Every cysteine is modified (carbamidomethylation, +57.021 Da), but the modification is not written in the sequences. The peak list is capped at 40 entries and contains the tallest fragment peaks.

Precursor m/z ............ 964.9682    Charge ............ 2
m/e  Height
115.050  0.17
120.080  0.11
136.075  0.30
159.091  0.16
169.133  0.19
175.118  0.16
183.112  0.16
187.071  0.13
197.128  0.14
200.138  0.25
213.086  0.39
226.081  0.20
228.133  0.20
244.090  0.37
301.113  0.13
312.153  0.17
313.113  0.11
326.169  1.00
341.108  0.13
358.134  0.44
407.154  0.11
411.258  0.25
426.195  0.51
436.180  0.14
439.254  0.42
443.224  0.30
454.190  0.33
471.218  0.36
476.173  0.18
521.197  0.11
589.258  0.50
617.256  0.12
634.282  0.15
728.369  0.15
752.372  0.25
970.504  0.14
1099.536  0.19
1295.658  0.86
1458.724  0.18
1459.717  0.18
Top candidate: GGENIYPVEIENYLYR 99%
Modifications: none | Share of listed intensity explained: 71% | Neutral mass: 1927.922 Da | Stretches of unproven order: P7-V8, I10-E11, N12-Y15
Fragment matches: 115.050 -> b2, 136.075 -> immonium Y, 169.133 -> int. PV-28, 175.118 -> y1, 187.071 -> int. GE, 197.128 -> int. PV, 200.138 -> int. NI-28, 226.081 -> b3-18, 228.133 -> int. NI, 244.090 -> b3, 301.113 -> int. GEN, 326.169 -> int. PVE, 341.108 -> b4-17, 358.134 -> b4, 407.154 -> int. ENY, 439.254 -> int. PVEI, 443.224 -> a5, 454.190 -> b5-17, 471.218 -> b5, 617.256 -> b6-17, 634.282 -> b6, 728.369 -> y5, 970.504 -> y7, 1099.536 -> y8, 1295.658 -> y10, 1458.724 -> y11, 1459.717 -> y11 iso1

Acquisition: Digestion of the proteins employed trypsin. Fragmentation by HCD; spectra measured on Q Exactive.